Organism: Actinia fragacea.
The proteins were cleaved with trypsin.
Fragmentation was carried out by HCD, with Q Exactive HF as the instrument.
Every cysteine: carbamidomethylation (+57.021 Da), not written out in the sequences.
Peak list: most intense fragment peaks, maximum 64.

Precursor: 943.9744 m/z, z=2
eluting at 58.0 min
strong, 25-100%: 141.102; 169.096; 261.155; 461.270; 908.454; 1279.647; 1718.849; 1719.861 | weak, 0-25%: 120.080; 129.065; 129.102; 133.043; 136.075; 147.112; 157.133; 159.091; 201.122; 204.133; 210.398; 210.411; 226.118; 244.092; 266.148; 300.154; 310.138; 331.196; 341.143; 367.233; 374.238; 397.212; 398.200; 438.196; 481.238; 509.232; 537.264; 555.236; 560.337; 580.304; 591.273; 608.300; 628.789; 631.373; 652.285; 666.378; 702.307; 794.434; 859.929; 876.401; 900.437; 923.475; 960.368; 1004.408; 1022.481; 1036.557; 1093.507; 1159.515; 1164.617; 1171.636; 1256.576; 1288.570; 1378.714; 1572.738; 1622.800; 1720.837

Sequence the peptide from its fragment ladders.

The precursor's neutral mass is 1885.934 Da, given m/z 943.9744 and charge 2+.

y ions read from the C-terminal end; the starting point is water plus a proton (19.018):
y1 147.112: +128.094 = K
y2 204.133: +57.021 = G
y3 261.155: +57.022 = G
y4 374.238: +113.083 = L/I
y5 461.270: +87.032 = S
y6 560.337: +99.067 = V
y7 631.373: +71.036 = A
y8 794.434: +163.061 = Y
y9 923.475: +129.041 = E
y10 1036.557: +113.082 = L/I
y11 1164.617: +128.060 = Q
y12 1279.647: +115.030 = D
y13 1378.714: +99.067 = V
y ion 1718.849: +340.135 = an unresolved gap
Step from the last y ion to MH+: 168.09 = a mass that would fit A + P

Series: b; read from: N-terminus; start: a proton (1.007):
b2 169.096: +168.089 = a mass that would fit A + P
b3 266.148: +97.052 = P
b5 509.232: +243.084 = a mass that would fit D + Q, or E + N, or G + W
b6 608.300: +99.068 = V
b ion 1093.507: +485.207 = an unresolved gap
b ion 1256.576: +163.069 = Y

From these steps alone: {168.089}P{243.084}VDQLEYAVSLGGK. I and L are not distinguished.

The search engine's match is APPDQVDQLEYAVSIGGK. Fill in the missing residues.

- AP: calculated 168.090, observed 168.089
- DQ: calculated 243.086, observed 243.084
The peptide's calculated mass is 1885.942 Da.

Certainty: 99%
Peak annotations: y17++ (908.454), a2 (141.102), b2 (169.096), y16 isotope (1719.861), y5 (461.270), y3 (261.155), y16 (1718.849), y12 (1279.647), y1-H2O (129.102), y9 (923.475), y4 (374.238), y6 (560.337), y8 (794.434), y11 (1164.617), b5 (509.232), int. PPDQV (537.264), y10 (1036.557), imm Y (136.075), y13 (1378.714), y1 (147.112), b3 (266.148), int. PPD (310.138), y7 (631.373), y2 (204.133), b6-NH3 (591.273), b6 (608.300), a6 (580.304), int. PDQ (341.143), int. DQ (244.092), b11 (1256.576), b10 (1093.507), int. PPDQ (438.196), y16++ (859.929), int. PDQVD (555.236), a5 (481.238), int. SI (201.122)